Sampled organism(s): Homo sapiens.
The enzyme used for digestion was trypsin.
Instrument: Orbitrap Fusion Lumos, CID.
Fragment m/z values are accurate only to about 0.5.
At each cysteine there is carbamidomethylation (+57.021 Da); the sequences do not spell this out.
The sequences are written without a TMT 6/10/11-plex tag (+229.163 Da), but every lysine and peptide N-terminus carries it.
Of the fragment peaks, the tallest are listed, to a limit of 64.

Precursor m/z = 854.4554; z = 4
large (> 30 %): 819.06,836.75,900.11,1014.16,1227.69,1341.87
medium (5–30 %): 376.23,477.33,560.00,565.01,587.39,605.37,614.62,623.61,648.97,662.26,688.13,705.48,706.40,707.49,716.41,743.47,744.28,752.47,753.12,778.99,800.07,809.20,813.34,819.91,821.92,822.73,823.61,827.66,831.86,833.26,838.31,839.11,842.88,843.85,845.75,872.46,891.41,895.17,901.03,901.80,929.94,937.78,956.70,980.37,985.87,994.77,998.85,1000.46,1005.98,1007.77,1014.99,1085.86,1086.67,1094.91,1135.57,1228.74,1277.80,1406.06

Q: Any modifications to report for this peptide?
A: Modifications to report: none.

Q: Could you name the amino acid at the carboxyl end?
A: Lysine [K].

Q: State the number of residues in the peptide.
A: Number of residues: 25.

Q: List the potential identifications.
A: ESDTPLQQVSIEEILEEQRVEQQTK - 99%

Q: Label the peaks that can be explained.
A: 376.23 [y1 +K], 477.33 [y2 +T], 605.37 [y3 +Q], 623.61 [y8²⁺], 688.13 [y9²⁺ +E], 752.47 [y10²⁺ +E], 809.20 [y11²⁺ +L], 929.94 [y13²⁺ +EI], 994.77 [y14²⁺ +E], 1094.91 [y16²⁺ +SI], 662.26 [b4], 872.46 [b6 +PL], 1000.46 [b7 +Q], 778.99 [b12²⁺], 900.11 [b14²⁺ +EI], 956.70 [b15²⁺ +L], 1341.87 [b21²⁺], 1406.06 [b22²⁺ +Q], 587.39 [y3-H2O], 716.41 [y4-NH3], 1085.86 [b17²⁺ or y16-H2O²⁺], 1227.69 [b9 or b19²⁺]

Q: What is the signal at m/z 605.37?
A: The identity of the m/z 605.37 peak is y3: the last 3 residues (QTK), charge 1+.